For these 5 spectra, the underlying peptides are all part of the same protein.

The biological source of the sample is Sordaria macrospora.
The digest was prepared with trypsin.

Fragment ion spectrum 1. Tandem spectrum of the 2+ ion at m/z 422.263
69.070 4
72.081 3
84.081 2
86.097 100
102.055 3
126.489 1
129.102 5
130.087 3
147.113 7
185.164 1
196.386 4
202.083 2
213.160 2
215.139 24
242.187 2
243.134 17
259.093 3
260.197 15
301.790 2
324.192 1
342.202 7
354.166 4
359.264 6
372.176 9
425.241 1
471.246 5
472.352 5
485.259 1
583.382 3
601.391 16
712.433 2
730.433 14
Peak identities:
y(1)	147.113
y(2)	260.197
y(3)	359.264
y(4)	472.352
y(5)	601.391
y(6)	730.433
b(2)	243.134
b(3)	372.176
b(4)	485.259
y(1)-H2O	129.102
y(1)-NH3	130.087
y(2)-H2O	242.187
y(5)-H2O	583.382
b(3)-H2O	354.166
a(2)	215.139
internal LV-CO	185.164
internal LV	213.160
internal EE	259.093
internal ELV-H2O	324.192
internal ELV	342.202
internal EELV	471.246
immonium V	72.081
immonium K-NH3	84.081
immonium L/I	86.097
immonium E	102.055
Rank 1: IEELVLK
Conf.: confident, 99%
Also possible: nothing close

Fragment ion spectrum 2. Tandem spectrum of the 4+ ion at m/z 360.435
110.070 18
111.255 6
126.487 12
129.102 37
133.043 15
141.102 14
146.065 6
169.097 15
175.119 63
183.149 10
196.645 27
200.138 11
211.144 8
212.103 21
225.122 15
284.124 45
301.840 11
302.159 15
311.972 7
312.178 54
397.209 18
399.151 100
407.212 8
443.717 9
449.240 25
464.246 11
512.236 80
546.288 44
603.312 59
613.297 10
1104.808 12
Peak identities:
y(1)	175.119
y(2)	312.178
y(3)	449.240
y(3)++	225.122
y(4)	546.288
y(5)	603.312
y(5)++	302.159
y(8)++	464.246
b(2)	211.144
b(4)	397.209
b(5)	512.236
y(7)-NH3++	407.212
a(2)	183.149
internal PA-CO	141.102
internal PA	169.097
internal PN	212.103
internal PAD	284.124
internal PADD	399.151
immonium H	110.070
Rank 1: IPADDPNLGPHHR
Conf.: confident, 99%
Also possible: nothing close

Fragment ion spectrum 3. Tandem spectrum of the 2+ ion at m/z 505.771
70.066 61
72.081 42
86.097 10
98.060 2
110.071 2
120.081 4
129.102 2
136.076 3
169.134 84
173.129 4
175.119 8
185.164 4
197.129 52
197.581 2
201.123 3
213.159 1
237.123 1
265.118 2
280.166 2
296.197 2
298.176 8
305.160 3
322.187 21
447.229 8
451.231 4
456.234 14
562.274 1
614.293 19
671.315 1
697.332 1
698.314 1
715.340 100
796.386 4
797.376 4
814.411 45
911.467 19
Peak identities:
y(1)	175.119
y(2)	322.187
y(3)	451.231
y(4)	614.293
y(5)	715.340
y(6)	814.411
y(7)	911.467
y(7)++	456.234
b(2)	197.129
b(3)	296.197
y(2)-NH3	305.160
y(5)-H2O	697.332
y(5)-NH3	698.314
y(6)-NH3	797.376
y(7)-H2O++	447.229
a(2)	169.134
internal VT-CO	173.129
internal VT	201.123
internal TY-CO	237.123
internal TY	265.118
internal PVT-H2O	280.166
internal PVT	298.176
immonium P	70.066
immonium V	72.081
immonium F	120.081
immonium Y	136.076
Rank 1: VPVTYEFR
Conf.: confident, 99%
Also possible: nothing close

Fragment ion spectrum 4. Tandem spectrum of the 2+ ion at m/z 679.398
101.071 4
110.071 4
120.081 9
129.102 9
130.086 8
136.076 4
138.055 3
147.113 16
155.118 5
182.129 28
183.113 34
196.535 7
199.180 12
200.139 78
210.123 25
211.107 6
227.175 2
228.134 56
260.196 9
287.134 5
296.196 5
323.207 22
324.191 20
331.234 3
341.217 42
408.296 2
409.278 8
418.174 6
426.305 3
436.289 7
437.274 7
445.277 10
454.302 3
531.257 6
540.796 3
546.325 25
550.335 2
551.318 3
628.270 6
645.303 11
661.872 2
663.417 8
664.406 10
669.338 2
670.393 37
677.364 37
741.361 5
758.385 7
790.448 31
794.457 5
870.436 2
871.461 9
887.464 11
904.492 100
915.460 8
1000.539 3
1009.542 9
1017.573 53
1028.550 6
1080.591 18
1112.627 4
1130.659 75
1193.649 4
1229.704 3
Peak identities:
y(1)	147.113
y(2)	260.196
y(3)	331.234
y(4)	445.277
y(5)	546.325
y(6)	677.364
y(7)	790.448
y(8)	904.492
y(9)	1017.573
y(10)	1130.659
b(2)	228.134
b(3)	341.217
b(4)	454.302
y(1)-H2O	129.102
y(1)-NH3	130.086
y(8)-NH3	887.464
b(2)-H2O	210.123
b(2)-NH3	211.107
b(3)-H2O	323.207
b(3)-NH3	324.191
b(4)-H2O	436.289
b(4)-NH3	437.274
b(5)-H2O	550.335
b(5)-NH3	551.318
b(6)-H2O	663.417
b(6)-NH3	664.406
b(7)-H2O	794.457
b(9)-H2O	1009.542
b(10)-H2O	1080.591
a(1)	101.071
a(2)	200.139
a(4)	426.305
prec-H2O++	670.393
internal LI-CO	199.180
internal LI	227.175
internal TNA	287.134
internal MTNA	418.174
Rank 1: QVLINLMTNAIK
Conf.: confident, 99%
Also possible: nothing close

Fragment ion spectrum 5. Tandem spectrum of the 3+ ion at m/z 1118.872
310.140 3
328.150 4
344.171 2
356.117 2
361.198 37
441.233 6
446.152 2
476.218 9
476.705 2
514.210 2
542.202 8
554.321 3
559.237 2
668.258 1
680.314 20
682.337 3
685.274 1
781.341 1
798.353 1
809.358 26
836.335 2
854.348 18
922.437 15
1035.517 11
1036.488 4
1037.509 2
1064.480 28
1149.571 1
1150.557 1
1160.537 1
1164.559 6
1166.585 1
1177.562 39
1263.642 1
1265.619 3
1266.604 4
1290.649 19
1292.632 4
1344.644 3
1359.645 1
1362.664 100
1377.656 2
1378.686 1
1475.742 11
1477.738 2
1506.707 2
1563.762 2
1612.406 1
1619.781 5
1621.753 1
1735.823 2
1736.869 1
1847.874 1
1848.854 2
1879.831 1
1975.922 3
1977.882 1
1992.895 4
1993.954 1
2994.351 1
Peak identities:
y(2)	361.198
y(3)	476.218
y(5)	680.314
y(6)	809.358
y(7)	922.437
y(8)	1035.517
y(9)	1164.559
y(10)	1265.619
y(11)	1362.664
y(12)	1475.742
y(14)	1619.781
y(16)	1848.854
y(17)	1977.882
b(5)	542.202
b(8)	854.348
b(10)	1064.480
b(11)	1177.562
b(12)	1290.649
b(13)	1377.656
b(14)	1506.707
b(16)	1735.823
b(18)	1879.831
b(19)	1992.895
b(22)++	1160.537
b(28)	2994.351
y(2)-NH3	344.171
y(11)-H2O	1344.644
b(8)-H2O	836.335
b(13)-H2O	1359.645
b(19)-NH3	1975.922
b(20)-H2O++	1036.488
a(11)	1149.571
internal PTE-H2O	310.140
internal PTE	328.150
internal LPTE	441.233
internal SEND	446.152
Rank 1: DSMAHPTNPIILSENDGSLPTELIEGFDWR
Conf.: confident, 99%
Also possible: nothing close

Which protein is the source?
Histidine kinase group protein (SMACR_00215, A0A8S9A4P1).